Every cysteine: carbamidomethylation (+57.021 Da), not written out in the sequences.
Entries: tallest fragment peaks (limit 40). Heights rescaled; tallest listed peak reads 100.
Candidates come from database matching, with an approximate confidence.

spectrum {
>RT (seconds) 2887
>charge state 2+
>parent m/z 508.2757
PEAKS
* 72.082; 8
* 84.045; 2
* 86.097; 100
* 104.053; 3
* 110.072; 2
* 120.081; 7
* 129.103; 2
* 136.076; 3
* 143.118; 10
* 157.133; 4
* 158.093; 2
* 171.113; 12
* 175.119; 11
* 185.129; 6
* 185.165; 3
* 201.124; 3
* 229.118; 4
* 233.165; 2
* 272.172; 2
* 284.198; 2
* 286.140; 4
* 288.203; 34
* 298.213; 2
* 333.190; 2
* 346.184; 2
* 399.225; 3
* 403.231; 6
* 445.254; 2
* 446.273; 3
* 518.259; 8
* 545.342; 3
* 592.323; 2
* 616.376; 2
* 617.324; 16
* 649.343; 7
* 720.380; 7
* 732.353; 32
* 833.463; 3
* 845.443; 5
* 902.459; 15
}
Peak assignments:
86.097  L/I immonium
288.203  y_2+
732.353  y_6+
617.324  y_5+
902.459  y_8+
171.113  b_2+
175.119  y_1+
143.118  a_2+
518.259  y_4+
72.082  V immonium
403.231  y_3+
845.443  y_7+
229.118  internal ID
286.140  internal GID
201.124  internal ID-CO
399.225  b_4+
158.093  y_1-NH3+
284.198  b_3+
Proposed sequence: LGIDVDDLR
Conf.: 99%
Chemical formula: C43H74N12O16
Monoisotopic mass: 1014.5346 Da
Error: +2.2 ppm
Backbone bonds with an ion: 8 of 8
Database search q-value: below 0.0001
Source protein: Formyl-CoA transferase (FRAAL3596, Q0RJS2)
Protein positions: 115-123
Order not shown by the fragments: none

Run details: Derived from Frankia alni ACN14a. Recorded for this sample: strain: ACN14a. Protease: trypsin. The instrument in this experiment was Q Exactive.